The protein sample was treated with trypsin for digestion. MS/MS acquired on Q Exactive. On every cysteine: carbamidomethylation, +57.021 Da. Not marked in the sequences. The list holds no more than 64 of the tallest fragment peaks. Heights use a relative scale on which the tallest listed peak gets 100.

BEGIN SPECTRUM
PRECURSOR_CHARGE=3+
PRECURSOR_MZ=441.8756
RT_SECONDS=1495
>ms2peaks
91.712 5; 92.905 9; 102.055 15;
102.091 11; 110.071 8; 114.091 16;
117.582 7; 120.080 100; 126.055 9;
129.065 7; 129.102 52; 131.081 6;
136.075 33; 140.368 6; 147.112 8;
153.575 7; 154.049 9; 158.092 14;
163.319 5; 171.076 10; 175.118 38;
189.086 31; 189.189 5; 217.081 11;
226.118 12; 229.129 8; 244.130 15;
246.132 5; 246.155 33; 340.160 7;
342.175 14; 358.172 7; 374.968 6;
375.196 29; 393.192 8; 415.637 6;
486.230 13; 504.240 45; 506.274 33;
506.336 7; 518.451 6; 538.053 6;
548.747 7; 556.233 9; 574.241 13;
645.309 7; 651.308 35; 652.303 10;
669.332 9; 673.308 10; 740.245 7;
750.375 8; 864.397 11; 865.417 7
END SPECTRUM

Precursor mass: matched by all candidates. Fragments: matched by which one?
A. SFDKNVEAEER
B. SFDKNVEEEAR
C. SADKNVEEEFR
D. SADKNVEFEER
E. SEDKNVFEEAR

Answer: E
Matched b and y ions by option: 2 for A, 4 for B, 2 for C, 1 for D and 9 for E.

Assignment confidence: secure, 99%
Peak annotations:
- 102.055: immonium E
- 120.080: immonium F
- 158.092: y1-NH3+
- 175.118: y1+
- 189.086: a2+
- 217.081: b2+
- 229.129: y2-NH3+
- 244.130: internal DK
- 246.155: y2+
- 358.172: y3-NH3+
- 375.196: y3+
- 486.230: y4-H2O+
- 504.240: y4+
- 556.233: b5-H2O+
- 574.241: b5+
- 651.308: y5+
- 673.308: b6+
- 750.375: y6+